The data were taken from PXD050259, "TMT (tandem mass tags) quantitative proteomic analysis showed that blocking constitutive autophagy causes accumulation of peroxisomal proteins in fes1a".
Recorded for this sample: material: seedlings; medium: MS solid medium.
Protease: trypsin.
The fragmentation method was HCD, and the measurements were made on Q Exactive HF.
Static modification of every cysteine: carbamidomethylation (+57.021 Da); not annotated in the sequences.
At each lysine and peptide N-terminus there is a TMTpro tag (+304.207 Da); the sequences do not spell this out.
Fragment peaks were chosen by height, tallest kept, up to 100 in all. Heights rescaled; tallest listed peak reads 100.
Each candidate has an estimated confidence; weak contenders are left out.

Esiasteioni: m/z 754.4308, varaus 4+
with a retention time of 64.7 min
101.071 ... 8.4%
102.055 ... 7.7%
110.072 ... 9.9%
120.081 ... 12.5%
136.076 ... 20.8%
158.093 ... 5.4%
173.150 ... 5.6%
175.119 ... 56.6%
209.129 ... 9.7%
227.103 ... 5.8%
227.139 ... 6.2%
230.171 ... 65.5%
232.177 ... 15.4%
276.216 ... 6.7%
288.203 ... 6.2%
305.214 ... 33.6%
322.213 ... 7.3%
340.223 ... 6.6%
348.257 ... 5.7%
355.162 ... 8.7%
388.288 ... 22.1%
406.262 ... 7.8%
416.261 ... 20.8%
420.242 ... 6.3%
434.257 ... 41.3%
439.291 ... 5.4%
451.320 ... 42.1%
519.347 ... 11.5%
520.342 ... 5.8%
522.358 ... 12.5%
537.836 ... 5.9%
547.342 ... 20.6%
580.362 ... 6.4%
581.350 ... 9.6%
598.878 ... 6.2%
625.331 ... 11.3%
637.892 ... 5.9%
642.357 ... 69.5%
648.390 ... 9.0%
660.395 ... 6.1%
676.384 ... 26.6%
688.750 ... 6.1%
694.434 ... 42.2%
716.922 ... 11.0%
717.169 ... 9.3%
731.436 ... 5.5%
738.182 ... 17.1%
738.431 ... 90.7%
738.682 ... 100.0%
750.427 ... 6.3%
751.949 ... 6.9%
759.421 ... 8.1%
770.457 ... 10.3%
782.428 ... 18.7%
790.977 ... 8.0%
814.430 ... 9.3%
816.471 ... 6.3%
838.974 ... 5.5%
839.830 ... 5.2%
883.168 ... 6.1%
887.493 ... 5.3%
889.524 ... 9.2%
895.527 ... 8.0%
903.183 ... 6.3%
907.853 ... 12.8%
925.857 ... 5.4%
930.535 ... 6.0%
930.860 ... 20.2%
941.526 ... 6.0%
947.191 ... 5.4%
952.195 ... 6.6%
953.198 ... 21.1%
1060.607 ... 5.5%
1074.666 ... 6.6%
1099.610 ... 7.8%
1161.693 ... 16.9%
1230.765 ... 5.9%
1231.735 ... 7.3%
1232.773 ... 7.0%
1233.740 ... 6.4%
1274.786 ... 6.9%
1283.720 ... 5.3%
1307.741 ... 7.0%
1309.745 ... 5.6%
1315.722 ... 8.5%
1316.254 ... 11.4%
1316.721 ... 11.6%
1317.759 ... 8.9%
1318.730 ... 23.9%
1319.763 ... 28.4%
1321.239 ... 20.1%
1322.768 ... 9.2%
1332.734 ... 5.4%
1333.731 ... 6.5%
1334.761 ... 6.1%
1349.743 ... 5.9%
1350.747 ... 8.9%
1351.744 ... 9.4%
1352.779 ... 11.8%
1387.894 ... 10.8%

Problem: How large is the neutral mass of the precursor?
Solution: 3013.694 Da, the result of (m/z minus 1.00728) times 4.

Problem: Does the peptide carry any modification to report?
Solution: Yes, the peptide carries oxidation on M4.

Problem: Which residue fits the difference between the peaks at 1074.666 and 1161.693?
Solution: A difference of 87.027 is observed; it matches serine (S), residue mass 87.032.

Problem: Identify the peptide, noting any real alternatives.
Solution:
- EIEM(+15.99)QKEDLLSKPEQIR	confident, 99%

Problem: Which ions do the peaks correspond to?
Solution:
101.07 Q immonium
102.06 E immonium
158.09 y1-NH3
175.12 y1
288.20 y2
305.21 cleaved tag
355.16 internal PEQ
406.26 a1
416.26 y3
434.26 b1
519.35 a2
537.84 y6++
547.34 b2
581.35 y7++
625.33 y5-NH3
637.89 y8++
642.36 y5
648.39 a3
676.38 b3
688.75 y12+++
694.43 y9++
731.44 y13+++
738.43 precursor-CH4SO++++
738.68 precursor-CH4SO++++ M+1
751.95 y10++
759.42 b4-CH4SO
814.43 b8++
816.47 y11++
1074.67 y6
1161.69 y7
1274.79 y8

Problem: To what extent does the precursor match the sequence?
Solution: The m/z calculates to 754.4308, so the error is 0.0 ppm.

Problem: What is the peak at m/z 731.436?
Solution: The peak at m/z 731.436 belongs to y13+++, i.e. the last 13 residues (QKEDLLSKPEQIR), charge 3+.

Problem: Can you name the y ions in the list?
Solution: y1, y2, y3, y5, y6, y7, y8, y9, y10, y11, y12 and y13.

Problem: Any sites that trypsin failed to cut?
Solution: The enzyme failed to cut after K6, giving a count of 1.